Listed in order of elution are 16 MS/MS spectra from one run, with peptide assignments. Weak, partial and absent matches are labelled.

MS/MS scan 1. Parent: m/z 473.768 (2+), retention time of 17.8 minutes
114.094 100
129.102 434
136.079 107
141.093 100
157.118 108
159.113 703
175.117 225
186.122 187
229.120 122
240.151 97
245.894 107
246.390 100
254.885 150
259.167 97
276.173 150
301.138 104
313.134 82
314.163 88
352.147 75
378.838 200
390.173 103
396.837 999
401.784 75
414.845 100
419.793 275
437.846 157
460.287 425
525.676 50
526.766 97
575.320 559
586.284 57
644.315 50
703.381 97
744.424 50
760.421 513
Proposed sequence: not identified

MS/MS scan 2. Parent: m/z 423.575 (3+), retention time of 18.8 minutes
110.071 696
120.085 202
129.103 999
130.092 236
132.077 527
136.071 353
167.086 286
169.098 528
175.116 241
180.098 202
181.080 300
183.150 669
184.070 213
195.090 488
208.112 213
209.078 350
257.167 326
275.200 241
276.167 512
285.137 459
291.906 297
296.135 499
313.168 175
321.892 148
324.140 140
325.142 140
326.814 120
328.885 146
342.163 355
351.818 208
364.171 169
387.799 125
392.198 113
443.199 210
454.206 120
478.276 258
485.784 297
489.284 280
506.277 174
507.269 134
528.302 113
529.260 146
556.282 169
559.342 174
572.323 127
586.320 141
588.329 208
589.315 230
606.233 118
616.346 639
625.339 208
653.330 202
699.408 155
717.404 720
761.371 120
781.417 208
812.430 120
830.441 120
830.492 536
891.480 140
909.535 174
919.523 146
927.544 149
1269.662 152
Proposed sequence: VNQPLTGHFKK
Conf.: 0.90
Theoretical neutral mass: 1267.7037 Da
Identified fragments: 110.071 = immonium H, 129.103 = y1-H2O, 528.302 = y9²⁺, 559.342 = y4, 616.346 = y5, 717.404 = y6, 830.492 = y7, 909.535 = y8-H2O, 927.544 = y8

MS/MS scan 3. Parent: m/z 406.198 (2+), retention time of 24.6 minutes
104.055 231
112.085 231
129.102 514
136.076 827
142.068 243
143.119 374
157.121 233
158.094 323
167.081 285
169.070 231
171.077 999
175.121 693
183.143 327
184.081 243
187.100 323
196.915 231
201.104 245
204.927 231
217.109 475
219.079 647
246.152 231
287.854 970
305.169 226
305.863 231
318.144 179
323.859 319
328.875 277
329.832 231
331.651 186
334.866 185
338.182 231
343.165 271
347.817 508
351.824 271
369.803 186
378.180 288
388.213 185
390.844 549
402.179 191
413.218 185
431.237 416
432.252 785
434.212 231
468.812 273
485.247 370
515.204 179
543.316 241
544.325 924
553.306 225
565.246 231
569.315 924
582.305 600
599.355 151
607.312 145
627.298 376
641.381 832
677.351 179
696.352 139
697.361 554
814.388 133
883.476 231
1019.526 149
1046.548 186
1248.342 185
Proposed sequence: none found

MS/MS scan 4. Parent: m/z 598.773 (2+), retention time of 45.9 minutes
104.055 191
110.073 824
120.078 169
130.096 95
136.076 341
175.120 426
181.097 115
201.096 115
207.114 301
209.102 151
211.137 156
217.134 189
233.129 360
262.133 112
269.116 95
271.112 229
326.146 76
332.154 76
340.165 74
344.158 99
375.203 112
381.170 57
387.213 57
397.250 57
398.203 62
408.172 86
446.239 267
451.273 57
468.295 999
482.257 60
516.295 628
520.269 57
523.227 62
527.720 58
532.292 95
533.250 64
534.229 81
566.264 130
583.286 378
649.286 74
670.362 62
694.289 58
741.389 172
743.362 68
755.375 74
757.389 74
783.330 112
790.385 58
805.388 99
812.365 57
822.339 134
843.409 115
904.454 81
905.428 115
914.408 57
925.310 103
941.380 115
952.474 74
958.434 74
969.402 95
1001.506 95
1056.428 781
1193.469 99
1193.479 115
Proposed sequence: unidentified

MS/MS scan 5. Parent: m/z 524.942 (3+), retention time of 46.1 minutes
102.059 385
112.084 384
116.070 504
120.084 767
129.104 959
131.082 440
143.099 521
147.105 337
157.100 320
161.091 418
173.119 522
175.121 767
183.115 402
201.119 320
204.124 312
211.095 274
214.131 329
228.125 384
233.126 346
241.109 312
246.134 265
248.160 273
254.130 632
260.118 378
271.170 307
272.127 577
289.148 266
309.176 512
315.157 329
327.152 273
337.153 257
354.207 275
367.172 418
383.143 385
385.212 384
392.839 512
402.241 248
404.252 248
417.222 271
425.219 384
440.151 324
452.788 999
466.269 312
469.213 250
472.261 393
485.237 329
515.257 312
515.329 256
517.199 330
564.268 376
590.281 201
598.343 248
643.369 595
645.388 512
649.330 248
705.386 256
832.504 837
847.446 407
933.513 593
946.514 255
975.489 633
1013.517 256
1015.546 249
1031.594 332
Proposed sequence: none found

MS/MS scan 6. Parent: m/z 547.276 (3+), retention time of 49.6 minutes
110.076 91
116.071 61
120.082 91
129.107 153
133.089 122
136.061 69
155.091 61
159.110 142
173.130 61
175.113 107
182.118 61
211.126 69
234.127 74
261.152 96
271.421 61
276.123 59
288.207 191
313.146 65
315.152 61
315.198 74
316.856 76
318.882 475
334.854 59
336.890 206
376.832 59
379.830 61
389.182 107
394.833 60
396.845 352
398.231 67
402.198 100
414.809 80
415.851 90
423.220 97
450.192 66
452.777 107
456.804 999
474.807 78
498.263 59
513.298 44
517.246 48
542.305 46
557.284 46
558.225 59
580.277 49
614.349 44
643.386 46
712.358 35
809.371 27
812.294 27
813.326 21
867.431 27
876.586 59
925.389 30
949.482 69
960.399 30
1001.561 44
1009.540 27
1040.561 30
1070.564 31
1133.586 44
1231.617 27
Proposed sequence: no peptide assigned

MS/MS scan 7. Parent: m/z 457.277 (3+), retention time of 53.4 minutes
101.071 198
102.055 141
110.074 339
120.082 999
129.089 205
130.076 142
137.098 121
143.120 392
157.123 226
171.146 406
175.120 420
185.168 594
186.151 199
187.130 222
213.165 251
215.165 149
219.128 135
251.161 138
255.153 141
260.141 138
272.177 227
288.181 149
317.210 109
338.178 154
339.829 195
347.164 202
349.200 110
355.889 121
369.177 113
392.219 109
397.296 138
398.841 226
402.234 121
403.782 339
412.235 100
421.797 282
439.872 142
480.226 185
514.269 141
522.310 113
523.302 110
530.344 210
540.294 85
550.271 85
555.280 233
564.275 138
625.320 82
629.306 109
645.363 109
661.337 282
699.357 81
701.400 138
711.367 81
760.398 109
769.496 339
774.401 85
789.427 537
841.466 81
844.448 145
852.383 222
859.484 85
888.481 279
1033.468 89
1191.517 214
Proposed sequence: GLVLVVSGDNLRK
Conf.: 0.45
Identified fragments: 143.120 = a2, 530.344 = y4, 645.363 = y5, 789.427 = y7, 888.481 = y8

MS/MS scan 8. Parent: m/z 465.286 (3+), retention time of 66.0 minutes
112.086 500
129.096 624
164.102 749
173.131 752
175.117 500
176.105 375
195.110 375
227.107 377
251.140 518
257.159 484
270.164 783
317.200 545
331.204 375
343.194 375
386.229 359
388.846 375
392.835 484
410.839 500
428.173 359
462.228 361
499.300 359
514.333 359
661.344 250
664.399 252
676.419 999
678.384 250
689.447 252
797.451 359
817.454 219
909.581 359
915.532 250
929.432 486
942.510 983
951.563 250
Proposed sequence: none found

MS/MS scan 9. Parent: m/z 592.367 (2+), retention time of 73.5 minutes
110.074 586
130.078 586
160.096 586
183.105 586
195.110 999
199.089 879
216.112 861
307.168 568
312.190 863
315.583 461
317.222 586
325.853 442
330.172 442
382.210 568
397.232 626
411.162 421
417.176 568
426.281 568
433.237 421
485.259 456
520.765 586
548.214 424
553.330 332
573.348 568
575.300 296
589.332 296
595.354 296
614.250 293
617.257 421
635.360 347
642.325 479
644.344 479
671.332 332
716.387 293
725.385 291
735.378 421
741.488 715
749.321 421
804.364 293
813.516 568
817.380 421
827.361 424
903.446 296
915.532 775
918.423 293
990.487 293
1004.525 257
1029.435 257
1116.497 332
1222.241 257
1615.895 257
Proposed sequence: LSELPTILAVK
Conf.: 0.30
Identified fragments: 317.222 = y3, 330.172 = b3, 741.488 = y7

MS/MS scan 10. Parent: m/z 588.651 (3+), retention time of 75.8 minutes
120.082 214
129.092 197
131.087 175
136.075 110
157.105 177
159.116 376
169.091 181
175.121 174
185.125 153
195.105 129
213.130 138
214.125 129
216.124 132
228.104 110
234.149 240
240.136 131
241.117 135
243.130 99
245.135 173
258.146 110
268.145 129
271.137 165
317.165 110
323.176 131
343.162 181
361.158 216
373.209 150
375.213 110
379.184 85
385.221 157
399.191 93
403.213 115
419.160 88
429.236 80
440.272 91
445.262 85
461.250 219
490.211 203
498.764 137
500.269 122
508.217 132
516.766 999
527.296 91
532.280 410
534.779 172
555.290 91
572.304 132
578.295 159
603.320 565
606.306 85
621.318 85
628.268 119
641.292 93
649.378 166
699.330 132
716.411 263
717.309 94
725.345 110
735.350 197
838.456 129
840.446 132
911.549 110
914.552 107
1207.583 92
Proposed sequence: no reliable match

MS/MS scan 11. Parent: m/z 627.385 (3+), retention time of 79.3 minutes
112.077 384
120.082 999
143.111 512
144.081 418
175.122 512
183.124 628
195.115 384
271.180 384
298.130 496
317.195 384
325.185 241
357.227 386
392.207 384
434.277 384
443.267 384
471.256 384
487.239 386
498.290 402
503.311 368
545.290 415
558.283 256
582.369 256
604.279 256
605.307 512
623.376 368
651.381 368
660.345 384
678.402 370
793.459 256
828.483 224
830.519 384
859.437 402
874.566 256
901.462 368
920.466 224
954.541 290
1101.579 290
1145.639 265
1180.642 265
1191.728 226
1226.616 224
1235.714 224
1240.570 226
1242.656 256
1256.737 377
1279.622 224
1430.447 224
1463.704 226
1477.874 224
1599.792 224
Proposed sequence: no confident match

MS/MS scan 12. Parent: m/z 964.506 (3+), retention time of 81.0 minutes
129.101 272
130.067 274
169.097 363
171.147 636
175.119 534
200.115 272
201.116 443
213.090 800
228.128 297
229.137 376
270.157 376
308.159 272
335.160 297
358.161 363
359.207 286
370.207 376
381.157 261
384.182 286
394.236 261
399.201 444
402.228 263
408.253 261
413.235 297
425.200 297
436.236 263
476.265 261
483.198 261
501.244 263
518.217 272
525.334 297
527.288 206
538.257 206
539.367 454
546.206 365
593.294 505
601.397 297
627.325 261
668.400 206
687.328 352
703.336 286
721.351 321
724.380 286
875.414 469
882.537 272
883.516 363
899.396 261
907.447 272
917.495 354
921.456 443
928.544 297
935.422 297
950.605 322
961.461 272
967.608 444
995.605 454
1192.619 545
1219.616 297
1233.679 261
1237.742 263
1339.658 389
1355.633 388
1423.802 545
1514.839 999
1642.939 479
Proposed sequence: no peptide assigned

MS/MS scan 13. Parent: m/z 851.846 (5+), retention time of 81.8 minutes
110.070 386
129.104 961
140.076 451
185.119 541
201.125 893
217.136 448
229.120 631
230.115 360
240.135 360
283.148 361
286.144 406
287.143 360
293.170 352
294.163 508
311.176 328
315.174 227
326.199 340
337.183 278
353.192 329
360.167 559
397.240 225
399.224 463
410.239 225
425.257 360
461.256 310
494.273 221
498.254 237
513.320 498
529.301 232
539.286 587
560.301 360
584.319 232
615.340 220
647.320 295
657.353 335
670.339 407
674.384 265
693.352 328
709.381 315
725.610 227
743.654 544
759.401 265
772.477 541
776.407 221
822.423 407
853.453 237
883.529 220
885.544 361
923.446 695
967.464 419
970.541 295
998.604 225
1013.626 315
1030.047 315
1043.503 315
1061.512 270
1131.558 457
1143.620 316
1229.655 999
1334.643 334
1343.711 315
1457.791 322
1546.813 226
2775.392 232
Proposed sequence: unassigned

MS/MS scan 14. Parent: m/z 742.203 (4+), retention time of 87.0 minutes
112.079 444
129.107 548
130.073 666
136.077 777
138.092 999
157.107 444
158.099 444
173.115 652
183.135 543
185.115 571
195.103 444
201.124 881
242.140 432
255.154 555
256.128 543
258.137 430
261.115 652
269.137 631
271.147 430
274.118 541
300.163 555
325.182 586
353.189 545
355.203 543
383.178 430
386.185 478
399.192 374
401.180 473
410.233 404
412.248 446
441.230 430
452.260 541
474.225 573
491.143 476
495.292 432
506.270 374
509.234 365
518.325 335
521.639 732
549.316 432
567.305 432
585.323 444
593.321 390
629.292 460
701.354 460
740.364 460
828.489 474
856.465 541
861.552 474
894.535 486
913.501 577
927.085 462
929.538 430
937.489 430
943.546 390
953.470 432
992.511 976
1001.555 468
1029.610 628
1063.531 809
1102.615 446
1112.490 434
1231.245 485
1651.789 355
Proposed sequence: no peptide assigned

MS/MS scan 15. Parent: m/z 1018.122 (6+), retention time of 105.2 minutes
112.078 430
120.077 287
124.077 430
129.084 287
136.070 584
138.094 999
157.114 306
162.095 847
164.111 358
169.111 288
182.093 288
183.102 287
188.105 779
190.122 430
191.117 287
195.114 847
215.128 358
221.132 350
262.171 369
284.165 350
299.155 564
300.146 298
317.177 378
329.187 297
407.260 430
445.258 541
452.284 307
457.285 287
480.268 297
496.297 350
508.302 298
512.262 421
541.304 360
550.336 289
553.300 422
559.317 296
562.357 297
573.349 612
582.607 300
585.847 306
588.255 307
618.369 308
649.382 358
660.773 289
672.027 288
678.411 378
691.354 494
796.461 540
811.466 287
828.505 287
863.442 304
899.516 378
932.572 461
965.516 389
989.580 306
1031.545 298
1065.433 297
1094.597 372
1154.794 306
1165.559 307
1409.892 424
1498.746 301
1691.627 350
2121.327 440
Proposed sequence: no peptide assigned

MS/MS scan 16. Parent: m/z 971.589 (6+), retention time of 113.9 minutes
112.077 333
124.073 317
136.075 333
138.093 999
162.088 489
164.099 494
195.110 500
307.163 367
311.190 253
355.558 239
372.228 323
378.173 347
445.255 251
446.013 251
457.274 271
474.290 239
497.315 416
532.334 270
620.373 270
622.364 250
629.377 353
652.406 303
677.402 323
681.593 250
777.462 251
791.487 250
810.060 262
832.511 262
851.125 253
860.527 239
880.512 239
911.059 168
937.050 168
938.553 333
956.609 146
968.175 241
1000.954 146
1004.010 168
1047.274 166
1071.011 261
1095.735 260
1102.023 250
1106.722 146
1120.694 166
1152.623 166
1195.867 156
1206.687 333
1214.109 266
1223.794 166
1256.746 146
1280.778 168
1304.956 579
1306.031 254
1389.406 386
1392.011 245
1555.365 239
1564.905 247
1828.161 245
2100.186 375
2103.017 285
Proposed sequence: unassigned

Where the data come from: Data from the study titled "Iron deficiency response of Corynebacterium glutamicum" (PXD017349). The sample comes from Corynebacterium glutamicum ATCC 13032. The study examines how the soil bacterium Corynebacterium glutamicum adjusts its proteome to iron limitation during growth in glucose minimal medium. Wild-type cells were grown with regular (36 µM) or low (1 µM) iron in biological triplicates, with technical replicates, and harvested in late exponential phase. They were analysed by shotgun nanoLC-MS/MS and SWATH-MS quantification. The sample: strain: ATCC 13032; genotype: wild type; material: cells; medium: glucose minimal medium; time: late exponential phase; treatment: regular iron; dose: 36 µM iron. Enzyme used for proteolysis: trypsin. Measurements were performed with TripleTOF 6600 as the instrument.